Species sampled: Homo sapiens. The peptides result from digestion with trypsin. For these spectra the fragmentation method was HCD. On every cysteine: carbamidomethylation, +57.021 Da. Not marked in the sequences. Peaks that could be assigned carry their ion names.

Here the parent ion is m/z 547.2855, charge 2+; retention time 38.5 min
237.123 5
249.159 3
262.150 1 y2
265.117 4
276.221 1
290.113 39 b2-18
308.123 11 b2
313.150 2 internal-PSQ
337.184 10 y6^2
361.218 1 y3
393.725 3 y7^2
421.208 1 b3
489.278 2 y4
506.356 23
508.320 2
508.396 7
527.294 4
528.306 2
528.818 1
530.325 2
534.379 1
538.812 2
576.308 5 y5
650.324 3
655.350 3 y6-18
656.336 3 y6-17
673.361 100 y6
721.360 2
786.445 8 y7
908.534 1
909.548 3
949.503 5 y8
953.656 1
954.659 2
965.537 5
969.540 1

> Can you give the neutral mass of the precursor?
1092.556 Da, from (m/z − 1.00728) × 2.

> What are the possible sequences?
{"[+43.0058]-TYLPSQVSR": "99%"}

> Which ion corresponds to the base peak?
The annotation at m/z 673.361 is y6, which stands for the last 6 residues (PSQVSR), charge 1+.

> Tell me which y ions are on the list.
y2, y3, y4, y5, y6, y7 and y8.

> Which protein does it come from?
Coatomer subunit beta' (COPB2, P35606), residues 760 to 768.

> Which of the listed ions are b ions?
b2 and b3.